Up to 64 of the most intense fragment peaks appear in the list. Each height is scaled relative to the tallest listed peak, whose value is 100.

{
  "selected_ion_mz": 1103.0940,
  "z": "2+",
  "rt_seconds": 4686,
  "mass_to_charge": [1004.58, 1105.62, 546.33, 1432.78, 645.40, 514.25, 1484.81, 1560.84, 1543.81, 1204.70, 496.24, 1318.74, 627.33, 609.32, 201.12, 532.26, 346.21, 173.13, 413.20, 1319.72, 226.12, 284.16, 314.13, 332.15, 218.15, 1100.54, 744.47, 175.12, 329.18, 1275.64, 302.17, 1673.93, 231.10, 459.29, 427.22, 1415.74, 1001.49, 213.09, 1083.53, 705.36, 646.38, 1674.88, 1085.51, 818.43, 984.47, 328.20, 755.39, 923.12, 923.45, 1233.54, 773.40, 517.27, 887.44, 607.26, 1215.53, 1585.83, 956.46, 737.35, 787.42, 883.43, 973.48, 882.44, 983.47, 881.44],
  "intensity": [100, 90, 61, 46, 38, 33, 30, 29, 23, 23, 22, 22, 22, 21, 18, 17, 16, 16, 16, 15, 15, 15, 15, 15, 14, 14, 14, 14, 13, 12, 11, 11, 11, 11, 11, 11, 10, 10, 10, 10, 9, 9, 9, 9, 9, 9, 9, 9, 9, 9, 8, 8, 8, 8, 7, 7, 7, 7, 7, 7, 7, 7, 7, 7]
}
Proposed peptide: SLTETLQNNVTPYVVSLQAK (99%)
PTMs: none | Formula: C97H161N25O33 | Taxon: Mus musculus | Stretches of unproven order: S1-L2, E4-T5, P12-Y13, A19-K20
Peak identities: y2 218.15 | y3 346.21 | y4 459.29 | y5 546.33 | y6 645.40 | y7 744.47 | y9 1004.58 | y10 1105.62 | y11 1204.70 | y12 1318.74 | y13 1432.78 | y14 1560.84 | y15 1673.93 | b2 201.12 | b3 302.17 | b5 532.26 | b7 773.40 | b9 1001.49 | y3-18 328.20 | y3-17 329.18 | y13-17 1415.74 | y14-17 1543.81 | b3-18 284.16 | b4-18 413.20 | b5-18 514.25 | b6-18 627.33 | b7-18 755.39 | b9-18 983.47 | b9-17 984.47 | b10-17 1083.53 | a2 173.13 | internal-TE-18 213.09 | internal-TE 231.10 | internal-TET-18 314.13 | internal-TET 332.15

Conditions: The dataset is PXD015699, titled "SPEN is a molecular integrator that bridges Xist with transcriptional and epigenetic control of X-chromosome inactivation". Organism of origin: Mus musculus. Sample conditions: material: nuclear extract; extract: GFP-trap immunoprecipitate. Proteolytic enzyme: trypsin. The instrument was Q Exactive HF-X, and the fragmentation method was HCD.